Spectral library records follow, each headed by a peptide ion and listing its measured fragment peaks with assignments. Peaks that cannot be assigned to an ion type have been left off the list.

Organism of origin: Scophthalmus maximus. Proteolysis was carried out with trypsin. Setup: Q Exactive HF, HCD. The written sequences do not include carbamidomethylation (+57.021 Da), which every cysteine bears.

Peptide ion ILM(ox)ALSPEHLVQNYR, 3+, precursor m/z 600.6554
- 199.1807 (1000) (a2+)
- 621.8156 (610) (y10++)
- 713.8716 (609) (y12++)
- 787.3971 (523) (y13++)
- 578.3008 (517) (y9++)
- 679.3529 (417) (y5+)
- 1155.5865 (402) (y9+)
- 227.1752 (360) (b2+)
- 755.3959 (327) (y13-CH4SO++)
- 792.4336 (289) (y6+)
- 678.3567 (262) (y11++)
- 465.2505 (256) (y7++)
- 580.2797 (237) (y4+)
- 110.0710 (219) (immonium H)
- 332.1652 (218) (LM(ox)A internal)
- 929.4988 (165) (y7+)
- 1242.6281 (160) (y10+)
- 219.0804 (142) (M(ox)A internal)
- 175.1192 (140) (y1+)
- 185.1650 (135) (LV-CO internal)
- 374.2119 (128) (b3+)
- 843.9338 (124) (y14++)
- 201.1243 (117) (LS internal)
- 136.0759 (111) (immonium Y)
- 811.9410 (93) (y14-CH4SO++)
- 775.4093 (92) (y6-NH3+)
- 261.1273 (92) (LM(ox) internal)
- 191.0849 (87) (M(ox)A-CO internal)
- 185.1283 (86) (AL internal)
- 562.9603 (83) (y14+++)
- 419.1968 (79) (M(ox)ALS internal)
- 227.1027 (77) (PE internal)
- 1058.5454 (63) (y8+)
- 173.1291 (63) (LS-CO internal)
- 445.2459 (63) (b4+)
- 213.1614 (52) (LV internal)
- 778.8902 (52) (y13-NH3++)
- 338.1853 (49) (y2+)
- 272.1626 (48) (ALS internal)
- 364.1601 (47) (PEH internal)
- 742.4053 (45) (b7+)
- 157.1347 (41) (AL-CO internal)
P(correct): 99%